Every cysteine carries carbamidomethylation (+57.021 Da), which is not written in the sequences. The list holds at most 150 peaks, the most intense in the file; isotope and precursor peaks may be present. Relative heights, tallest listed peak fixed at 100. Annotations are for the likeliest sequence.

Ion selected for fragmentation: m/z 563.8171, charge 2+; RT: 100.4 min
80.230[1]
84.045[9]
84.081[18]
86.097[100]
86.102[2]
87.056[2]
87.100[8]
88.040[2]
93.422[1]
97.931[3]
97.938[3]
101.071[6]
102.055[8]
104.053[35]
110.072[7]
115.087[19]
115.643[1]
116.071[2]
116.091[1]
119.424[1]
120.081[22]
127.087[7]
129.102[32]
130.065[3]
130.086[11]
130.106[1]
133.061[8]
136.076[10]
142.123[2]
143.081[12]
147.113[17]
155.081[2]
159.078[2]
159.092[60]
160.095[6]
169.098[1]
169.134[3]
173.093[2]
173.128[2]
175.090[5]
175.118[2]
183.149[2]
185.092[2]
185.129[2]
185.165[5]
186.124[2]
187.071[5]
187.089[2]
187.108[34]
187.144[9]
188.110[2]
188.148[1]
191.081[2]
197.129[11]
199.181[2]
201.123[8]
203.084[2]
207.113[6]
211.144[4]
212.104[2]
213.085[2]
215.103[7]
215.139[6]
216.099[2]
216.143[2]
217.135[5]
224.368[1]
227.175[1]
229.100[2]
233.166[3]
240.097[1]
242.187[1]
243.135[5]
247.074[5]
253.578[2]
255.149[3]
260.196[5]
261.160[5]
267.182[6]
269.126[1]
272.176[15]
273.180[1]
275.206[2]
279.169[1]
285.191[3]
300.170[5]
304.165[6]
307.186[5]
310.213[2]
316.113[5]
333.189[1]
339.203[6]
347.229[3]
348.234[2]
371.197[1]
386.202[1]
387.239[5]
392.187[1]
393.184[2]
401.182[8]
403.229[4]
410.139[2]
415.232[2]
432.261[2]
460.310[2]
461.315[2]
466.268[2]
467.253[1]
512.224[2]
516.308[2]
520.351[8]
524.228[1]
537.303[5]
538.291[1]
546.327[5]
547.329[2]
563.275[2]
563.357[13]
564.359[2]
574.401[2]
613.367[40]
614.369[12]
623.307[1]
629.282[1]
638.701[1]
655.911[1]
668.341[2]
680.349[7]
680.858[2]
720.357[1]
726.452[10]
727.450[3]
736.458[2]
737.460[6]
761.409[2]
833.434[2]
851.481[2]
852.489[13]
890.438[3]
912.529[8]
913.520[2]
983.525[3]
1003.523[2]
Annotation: 147.113 y1, 403.229 y4, 516.308 y5, 613.367 y6, 307.186 y6^2, 726.452 y7, 912.529 y8, 215.103 b2, 401.182 b3, 129.102 y1-H2O, 130.086 y1-NH3, 201.123 y2-NH3, 386.202 y4-NH3, 88.040 a1, 187.108 a2, 183.149 int. LP-CO, 211.144 int. LP, 272.176 int. WL-CO, 300.170 int. WL, 339.203 int. PLQ, 84.045 Q-NH3 immonium, 84.081 K-NH3 immonium, 86.097 L/I immonium, 101.071 Q immonium, 159.092 W immonium, 87.100 L/I immonium 13C, 130.106 y1-H2O 13C, 160.095 W immonium 13C, 188.110 a2 13C, 273.180 int. WL-CO 13C, 614.369 y6 13C, 727.450 y7 13C
Top hit: DVWLPLQGAK - 98%
Elemental formula: C53H83N13O14; Error: +1.2 ppm; Matched intensity: 51%; Cleavages seen: 6 of 9; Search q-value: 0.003; Taxon: Nematostella vectensis; Neutral mass: 1125.620 Da

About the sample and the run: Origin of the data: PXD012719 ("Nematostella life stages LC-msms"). The sample under study is from Nematostella vectensis. For digestion, trypsin was used. Fragment spectra were generated by HCD and measured on Q Exactive.